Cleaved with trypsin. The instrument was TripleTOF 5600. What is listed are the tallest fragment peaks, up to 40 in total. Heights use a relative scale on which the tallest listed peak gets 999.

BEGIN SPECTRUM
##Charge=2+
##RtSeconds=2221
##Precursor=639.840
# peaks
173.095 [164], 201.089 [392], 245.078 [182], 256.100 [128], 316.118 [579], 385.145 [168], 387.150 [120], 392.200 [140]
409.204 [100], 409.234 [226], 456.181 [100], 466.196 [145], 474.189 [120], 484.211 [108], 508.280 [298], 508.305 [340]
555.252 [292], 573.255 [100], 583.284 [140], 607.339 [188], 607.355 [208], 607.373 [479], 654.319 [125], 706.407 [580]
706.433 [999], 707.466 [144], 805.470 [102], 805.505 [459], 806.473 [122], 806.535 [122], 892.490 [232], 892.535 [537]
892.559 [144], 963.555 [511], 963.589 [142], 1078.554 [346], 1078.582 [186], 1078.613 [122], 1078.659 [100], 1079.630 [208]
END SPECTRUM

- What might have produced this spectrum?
  AEDASVVVVSFR
Match confidence: 0.99

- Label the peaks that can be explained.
  y3 = 409.23; y4 = 508.28; y5 = 607.36; y6 = 706.43; y7 = 805.51; y8 = 892.54; y9 = 963.56; y10 = 1078.58; b2 = 201.09; b3 = 316.12; b4 = 387.15; b5 = 474.19; b6 = 573.26; y3-NH3 = 392.20; b5-H2O = 456.18; b6-H2O = 555.25; b7-H2O = 654.32; a2 = 173.10; ED internal = 245.08

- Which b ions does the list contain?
  b2, b3, b4, b5 and b6.

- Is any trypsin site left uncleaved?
  It has none.

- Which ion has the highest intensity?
  m/z 706.433 is assigned as y6, that is, the last 6 residues (VVVSFR), charge 1+.